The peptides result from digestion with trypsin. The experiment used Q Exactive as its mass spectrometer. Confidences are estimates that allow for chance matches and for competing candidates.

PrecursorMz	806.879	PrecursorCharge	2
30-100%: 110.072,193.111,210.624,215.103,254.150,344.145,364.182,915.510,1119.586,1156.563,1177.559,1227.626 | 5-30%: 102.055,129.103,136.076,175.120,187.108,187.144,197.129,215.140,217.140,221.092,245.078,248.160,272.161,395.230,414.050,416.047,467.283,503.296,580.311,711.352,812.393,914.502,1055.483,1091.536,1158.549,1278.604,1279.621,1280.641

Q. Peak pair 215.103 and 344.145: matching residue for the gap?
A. It works out to 129.042, which fits glutamate (E) (residue mass 129.043).

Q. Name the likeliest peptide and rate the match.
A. VDEITNETMGQFTK [0.99]

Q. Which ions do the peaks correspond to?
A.
102.055: Imm-E
129.103: y(1)-H2O
187.108: a(2)
215.103: b(2)
248.160: y(2)
344.145: b(3)
395.230: y(3)
580.311: y(5)
711.352: y(6)
812.393: y(7)
1055.483: y(9)

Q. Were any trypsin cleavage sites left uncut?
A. No missed cleavages.

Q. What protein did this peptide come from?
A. Nucleoid-associated protein YaaK (yaaK, P24281), residues 86 to 99.

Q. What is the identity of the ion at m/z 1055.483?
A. m/z 1055.483 is labelled y(9), which refers to the last 9 residues (NETMGQFTK), charge 1+.